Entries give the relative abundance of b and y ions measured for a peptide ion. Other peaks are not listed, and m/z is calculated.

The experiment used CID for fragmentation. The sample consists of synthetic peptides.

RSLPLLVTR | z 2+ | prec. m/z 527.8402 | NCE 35
175.119 | 380 y1
227.642 | 90 b4++
244.140 | 90 b2
276.167 | 70 y2
284.184 | 10 b5++
340.726 | 80 b6++
349.732 | 70 y6++
357.224 | 130 b3
375.235 | 80 y3
390.261 | 40 b7++
406.274 | 40 y7++
440.784 | 60 b8++
454.277 | 20 b4
488.319 | 100 y4
567.361 | 340 b5
601.403 | 70 y5
680.445 | 849 b6
698.456 | 729 y6
779.514 | 849 b7
811.540 | 390 y7
880.561 | 749 b8
898.572 | 999 y8

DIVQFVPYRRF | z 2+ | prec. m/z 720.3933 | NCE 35
229.118 | 50 b2
322.187 | 10 y2
328.187 | 40 b3
456.245 | 20 b4
492.774 | 20 y7++
556.804 | 50 y8++
603.314 | 70 b5
606.338 | 40 y9++
637.854 | 120 b10++
662.880 | 999 y10++
702.382 | 130 b6
738.405 | 40 y5
837.473 | 20 y6
984.541 | 20 y7
1118.599 | 30 b9

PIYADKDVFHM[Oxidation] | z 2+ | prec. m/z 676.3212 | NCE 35
211.144 | 187 b2
303.112 | 250 y2
374.207 | 375 b3
445.245 | 125 b4
450.181 | 187 y3
549.249 | 250 y4
560.271 | 250 b5
571.253 | 999 y9++
593.798 | 624 b10++
627.795 | 187 y10++
664.276 | 187 y5
792.371 | 250 y6
803.393 | 250 b7
902.462 | 187 b8
907.398 | 250 y7
978.435 | 312 y8
1049.530 | 250 b9
1141.498 | 375 y9
1186.589 | 312 b10

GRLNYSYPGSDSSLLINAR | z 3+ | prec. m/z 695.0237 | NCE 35
246.156 | 30 y2
293.687 | 20 y5++
346.180 | 10 b6++
360.199 | 380 y3
427.711 | 60 b7++
441.257 | 20 b4
473.283 | 839 y4
476.238 | 40 b8++
494.775 | 30 y9++
504.749 | 20 b9++
538.291 | 20 y10++
548.265 | 60 b10++
586.367 | 599 y5
604.320 | 50 b5
605.778 | 310 b11++
615.328 | 569 y12++
649.294 | 220 b12++
699.451 | 60 y6
740.376 | 440 y14++
749.352 | 470 b14++
786.483 | 140 y7
805.894 | 999 b15++
821.907 | 20 y15++
854.416 | 669 b7
862.436 | 659 b16++
873.515 | 100 y8
919.458 | 170 b17++
935.471 | 20 y17++
954.976 | 140 b18++
988.542 | 50 y9
1008.490 | 30 b9
1075.574 | 20 y10
1095.522 | 10 b10
1132.596 | 20 y11
1210.549 | 10 b11
1229.648 | 60 y12

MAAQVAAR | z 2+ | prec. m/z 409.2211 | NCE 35
175.119 | 165 y1
203.085 | 118 b2
208.634 | 12 y4++
246.156 | 129 y2
272.664 | 35 y5++
274.122 | 94 b3
308.182 | 59 y6++
317.193 | 165 y3
343.701 | 35 y7++
402.181 | 59 b4
416.262 | 141 y4
501.249 | 306 b5
544.320 | 118 y5
572.286 | 999 b6
615.357 | 341 y6
643.323 | 47 b7
686.394 | 141 y7

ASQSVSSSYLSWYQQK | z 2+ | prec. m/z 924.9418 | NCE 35
275.171 | 25 y2
374.167 | 37 b4
403.230 | 125 y3
473.235 | 62 b5
558.280 | 25 y8++
560.267 | 50 b6
566.293 | 575 y4
645.312 | 37 y10++
647.299 | 62 b7
734.332 | 87 b8
738.362 | 37 y12++
752.373 | 475 y5
781.878 | 87 y13++
839.405 | 999 y6
845.907 | 100 y14++
889.423 | 225 y15++
897.395 | 387 b9
952.489 | 487 y7
1010.479 | 250 b10
1097.511 | 150 b11
1115.552 | 337 y8
1202.584 | 262 y9
1283.590 | 162 b12
1289.616 | 262 y10
1376.648 | 762 y11
1446.654 | 187 b13
1475.717 | 112 y12
1562.749 | 50 y13
1574.712 | 112 b14
1702.771 | 87 b15

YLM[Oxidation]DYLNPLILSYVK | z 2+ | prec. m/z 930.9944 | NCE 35
409.245 | 60 y3
424.190 | 40 b3
496.277 | 210 y4
539.217 | 120 b4
609.361 | 450 y5
661.890 | 10 y11++
702.280 | 240 b5
722.445 | 110 y6
792.921 | 250 y13++
815.364 | 360 b6
835.529 | 30 y7
849.463 | 30 y14++
932.582 | 20 y8
1026.460 | 10 b8
1046.625 | 999 y9
1139.544 | 80 b9
1159.708 | 719 y10
1252.628 | 280 b10
1322.772 | 150 y11
1365.712 | 160 b11
1437.799 | 220 y12
1452.744 | 40 b12
1584.834 | 60 y13
1615.808 | 20 b13
1714.876 | 50 b14

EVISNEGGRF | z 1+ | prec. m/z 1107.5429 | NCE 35
436.230 | 555 y4
565.273 | 67 y5
672.320 | 67 b6
679.316 | 89 y6
766.348 | 111 y7
879.432 | 67 y8
942.464 | 999 b9
978.500 | 666 y9

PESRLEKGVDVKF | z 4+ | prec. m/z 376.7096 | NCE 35
147.594 | 18 y2++
166.086 | 232 y1
227.103 | 89 b2
235.622 | 36 b4++
294.181 | 143 y2
299.831 | 36 b8+++
304.176 | 36 y5++
332.687 | 196 y6++
345.534 | 36 y9+++
356.685 | 178 b6++
371.196 | 18 b10+++
393.250 | 196 y3
404.219 | 54 b11+++
420.732 | 321 b7++
426.579 | 714 y11+++
446.917 | 375 b12+++
449.243 | 71 b8++
461.256 | 18 y8++
469.593 | 18 y12+++
470.236 | 999 b4
498.777 | 196 b9++
508.277 | 285 y4
517.798 | 36 y9++
556.291 | 535 b10++
583.320 | 36 b5
605.825 | 250 b11++
607.345 | 89 y5
664.366 | 36 y6
712.362 | 54 b6

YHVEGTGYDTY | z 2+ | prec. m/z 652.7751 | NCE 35
283.129 | 160 y2
301.130 | 90 b2
398.156 | 60 y3
400.198 | 90 b3
454.201 | 10 b8++
511.714 | 50 b9++
529.241 | 150 b4
561.219 | 40 y4
562.238 | 999 b10++
571.243 | 10 y10++
586.262 | 40 b5
618.241 | 70 y5
687.310 | 190 b6
719.288 | 20 y6
744.331 | 70 b7
776.310 | 100 y7
905.352 | 40 y8
907.394 | 310 b8
1004.421 | 30 y9
1022.421 | 280 b9
1123.469 | 300 b10

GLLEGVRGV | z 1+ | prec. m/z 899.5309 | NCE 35
284.197 | 13 b3
331.209 | 40 y3
413.239 | 40 b4
430.277 | 27 y4
470.261 | 81 b5
487.299 | 999 y5
569.329 | 81 b6
616.341 | 54 y6
725.430 | 797 b7
729.425 | 67 y7
782.452 | 135 b8
842.509 | 27 y8

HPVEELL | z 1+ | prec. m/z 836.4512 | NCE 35
235.119 | 80 b2
334.187 | 40 b3
374.229 | 30 y3
463.230 | 80 b4
503.271 | 20 y4
592.273 | 250 b5
602.340 | 210 y5
699.392 | 669 y6
705.357 | 999 b6

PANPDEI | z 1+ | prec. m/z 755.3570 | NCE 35
261.145 | 20 y2
283.140 | 380 b3
376.171 | 20 y3
380.193 | 50 b4
473.224 | 969 y4
495.220 | 440 b5
587.267 | 500 y5
624.262 | 999 b6
658.304 | 20 y6